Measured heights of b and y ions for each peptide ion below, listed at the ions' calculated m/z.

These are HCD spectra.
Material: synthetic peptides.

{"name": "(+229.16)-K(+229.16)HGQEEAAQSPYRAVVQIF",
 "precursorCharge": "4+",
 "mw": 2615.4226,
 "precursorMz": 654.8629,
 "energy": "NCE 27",
 "msms": {"166.086": [21, "y1"], "279.170": [11, "y2"], "413.568": [3, "b7(3+)"], "437.247": [2, "b8(3+)"], "479.933": [3, "b9(3+)"], "508.944": [3, "b10(3+)"], "519.808": [2, "b5(2+)"], "584.330": [6, "b6(2+)"], "619.848": [11, "b7(2+)"], "647.683": [3, "b13(3+)"], "671.362": [6, "b14(3+)"], "704.385": [27, "b15(3+)"], "719.396": [6, "b9(2+)"], "737.408": [41, "b16(3+)"], "762.912": [3, "b10(2+)"], "780.094": [100, "b17(3+)"], "817.788": [9, "b18(3+)"], "1056.073": [2, "b15(2+)"], "1105.608": [3, "b16(2+)"], "1169.637": [3, "b17(2+)"]}}

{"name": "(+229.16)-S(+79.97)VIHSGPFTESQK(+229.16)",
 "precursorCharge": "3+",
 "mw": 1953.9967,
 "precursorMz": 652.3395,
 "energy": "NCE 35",
 "msms": {"252.671": [2, "y2(2+)"], "296.187": [2, "y3(2+)"], "360.708": [1, "y4(2+)"], "373.694": [37, "b4(2+)"], "376.276": [84, "y1"], "397.169": [22, "b1"], "417.210": [20, "b5(2+)"], "445.720": [30, "b6(2+)"], "494.247": [20, "b7(2+)"], "496.237": [4, "b2"], "504.334": [40, "y2"], "533.293": [8, "y7(2+)"], "561.803": [4, "y8(2+)"], "567.781": [13, "b8(2+)"], "591.366": [100, "y3"], "605.319": [3, "y9(2+)"], "609.321": [63, "b3"], "618.305": [3, "b9(2+)"], "673.849": [10, "y10(2+)"], "682.826": [4, "b10(2+)"], "720.409": [53, "y4"], "730.391": [2, "y11(2+)"], "746.380": [11, "b4"], "821.457": [56, "y5"], "890.433": [3, "b6"], "968.525": [15, "y6"], "1065.578": [11, "y7"], "1122.599": [10, "y8"], "1209.631": [6, "y9"]}}

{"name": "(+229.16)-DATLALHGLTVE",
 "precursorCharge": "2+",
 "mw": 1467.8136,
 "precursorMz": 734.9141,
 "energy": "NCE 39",
 "msms": {"148.060": [3, "y1"], "247.129": [4, "y2"], "345.197": [11, "b1"], "416.234": [5, "b2"], "476.277": [34, "b7(2+)"], "476.777": [19, "y9(2+)"], "504.787": [67, "b8(2+)"], "517.282": [20, "b3"], "518.282": [4, "y5"], "561.329": [6, "b9(2+)"], "611.853": [2, "b10(2+)"], "630.366": [38, "b4"], "655.341": [3, "y6"], "661.388": [1, "b11(2+)"], "701.403": [100, "b5"], "814.487": [71, "b6"], "951.546": [1, "b7"]}}

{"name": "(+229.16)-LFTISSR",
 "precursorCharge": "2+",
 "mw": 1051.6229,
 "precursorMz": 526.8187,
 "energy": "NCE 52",
 "msms": {"175.119": [90, "y1"], "262.151": [19, "y2"], "343.254": [100, "b1"], "349.183": [15, "y3"], "462.267": [7, "y4"], "490.323": [74, "b2"], "591.370": [41, "b3"], "704.454": [3, "b4"], "710.383": [6, "y6"], "791.486": [1, "b5"]}}

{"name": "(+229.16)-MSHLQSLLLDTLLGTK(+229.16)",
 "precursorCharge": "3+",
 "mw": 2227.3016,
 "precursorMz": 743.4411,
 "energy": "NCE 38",
 "msms": {"293.154": [10, "b3(2+)"], "349.696": [11, "b4(2+)"], "361.211": [2, "b1"], "376.276": [32, "y1"], "413.726": [59, "b5(2+)"], "448.243": [97, "b2"], "457.242": [89, "b6(2+)"], "477.323": [23, "y2"], "513.784": [53, "b7(2+)"], "534.345": [100, "y3"], "570.326": [50, "b8(2+)"], "585.302": [31, "b3"], "626.868": [11, "b9(2+)"], "647.429": [59, "y4"], "684.381": [19, "b10(2+)"], "698.386": [22, "b4"], "734.905": [5, "b11(2+)"], "760.513": [14, "y5"], "826.444": [10, "b5"], "861.561": [11, "y6"], "913.476": [6, "b6"], "976.588": [10, "y7"], "1026.560": [8, "b7"], "1089.672": [8, "y8"], "1139.644": [6, "b8"], "1202.756": [2, "y9"]}}

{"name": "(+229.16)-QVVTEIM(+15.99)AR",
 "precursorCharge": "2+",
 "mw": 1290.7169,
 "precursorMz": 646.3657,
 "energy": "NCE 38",
 "msms": {"175.119": [69, "y1"], "246.156": [24, "y2"], "358.229": [100, "b1"], "457.297": [58, "b2"], "506.276": [9, "y4"], "556.366": [51, "b3"], "657.413": [29, "b4"], "736.366": [4, "y6"], "786.456": [87, "b5"], "835.434": [7, "y7"], "899.540": [29, "b6"], "934.503": [7, "y8"], "1117.612": [2, "b8"]}}

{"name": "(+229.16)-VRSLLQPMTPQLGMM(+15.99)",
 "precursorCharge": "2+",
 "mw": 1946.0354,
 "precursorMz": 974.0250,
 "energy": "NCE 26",
 "msms": {"166.053": [29, "y1"], "297.094": [20, "y2"], "329.239": [4, "b1"], "354.115": [17, "y3"], "467.199": [34, "y4"], "685.456": [5, "b4"], "692.311": [100, "y6"], "740.929": [40, "b11(2+)"], "793.358": [19, "y7"], "797.471": [69, "b12(2+)"], "798.540": [17, "b5"], "825.982": [70, "b13(2+)"], "891.502": [65, "b14(2+)"], "926.598": [96, "b6"], "1021.452": [52, "y9"], "1154.692": [13, "b8"], "1255.739": [57, "b9"], "1593.935": [5, "b12"]}}

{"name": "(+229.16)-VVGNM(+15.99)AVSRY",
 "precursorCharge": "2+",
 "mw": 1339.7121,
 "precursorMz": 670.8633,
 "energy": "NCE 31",
 "msms": {"329.239": [100, "b1"], "428.307": [40, "b2"], "580.326": [20, "b9(2+)"], "595.320": [20, "y5"], "599.371": [40, "b4"], "817.444": [20, "b6"], "916.512": [20, "b7"], "1012.488": [40, "y9"]}}

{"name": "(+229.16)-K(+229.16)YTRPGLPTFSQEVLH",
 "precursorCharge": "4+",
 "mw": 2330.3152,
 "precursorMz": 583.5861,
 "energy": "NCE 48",
 "msms": {"156.077": [100, "y1"], "269.161": [9, "y2"], "294.218": [3, "b1(2+)"], "375.749": [2, "b2(2+)"], "387.910": [2, "b6(3+)"], "425.604": [2, "b7(3+)"], "426.273": [2, "b3(2+)"], "457.955": [5, "b8(3+)"], "491.638": [7, "b9(3+)"], "504.324": [3, "b4(2+)"], "540.661": [3, "b10(3+)"], "569.671": [1, "b11(3+)"], "581.361": [3, "b6(2+)"], "587.428": [5, "b1"], "637.903": [5, "b7(2+)"], "686.429": [2, "b8(2+)"], "736.953": [6, "b9(2+)"], "750.491": [1, "b2"], "810.487": [3, "b10(2+)"], "851.539": [1, "b3"], "854.003": [2, "b11(2+)"], "918.033": [1, "b12(2+)"]}}

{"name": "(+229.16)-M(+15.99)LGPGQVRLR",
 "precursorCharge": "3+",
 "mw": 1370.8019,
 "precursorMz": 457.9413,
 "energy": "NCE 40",
 "msms": {"175.119": [86, "y1"], "222.656": [2, "y3(2+)"], "272.190": [8, "y4(2+)"], "288.203": [26, "y2"], "336.219": [4, "y5(2+)"], "364.730": [3, "y6(2+)"], "377.206": [29, "b1"], "413.256": [100, "y7(2+)"], "441.767": [74, "y8(2+)"], "444.304": [5, "y3"], "490.290": [12, "b2"], "498.309": [51, "y9(2+)"], "542.810": [2, "b8(2+)"], "543.373": [6, "y4"], "547.311": [19, "b3"], "671.431": [4, "y5"], "701.385": [2, "b5"], "728.453": [8, "y6"], "825.505": [11, "y7"], "829.444": [1, "b6"], "882.527": [16, "y8"], "995.611": [7, "y9"]}}

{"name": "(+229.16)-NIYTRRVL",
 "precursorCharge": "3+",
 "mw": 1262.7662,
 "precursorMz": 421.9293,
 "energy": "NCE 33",
 "msms": {"132.102": [7, "y1"], "231.170": [2, "y2"], "322.714": [2, "y5(2+)"], "344.213": [66, "b1"], "387.271": [8, "y3"], "404.245": [6, "y6(2+)"], "439.258": [5, "b5(2+)"], "457.297": [100, "b2"], "460.787": [7, "y7(2+)"], "517.309": [3, "b6(2+)"], "620.361": [9, "b3"]}}

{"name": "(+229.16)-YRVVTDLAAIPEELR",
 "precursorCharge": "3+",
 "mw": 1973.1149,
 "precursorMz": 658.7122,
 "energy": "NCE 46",
 "msms": {"175.119": [39, "y1"], "275.171": [16, "b2(2+)"], "288.203": [44, "y2"], "322.174": [5, "y5(2+)"], "324.705": [2, "b3(2+)"], "374.239": [2, "b4(2+)"], "393.234": [5, "b1"], "417.246": [14, "y3"], "424.763": [4, "b5(2+)"], "482.277": [100, "b6(2+)"], "538.819": [20, "b7(2+)"], "546.288": [8, "y4"], "549.335": [3, "b2"], "574.337": [24, "b8(2+)"], "609.856": [10, "b9(2+)"], "643.341": [33, "y5"], "756.425": [4, "y6"], "827.462": [6, "y7"], "898.499": [4, "y8"], "963.546": [14, "b6"], "1011.583": [4, "y9"], "1076.630": [2, "b7"], "1147.667": [3, "b8"], "1218.704": [2, "b9"]}}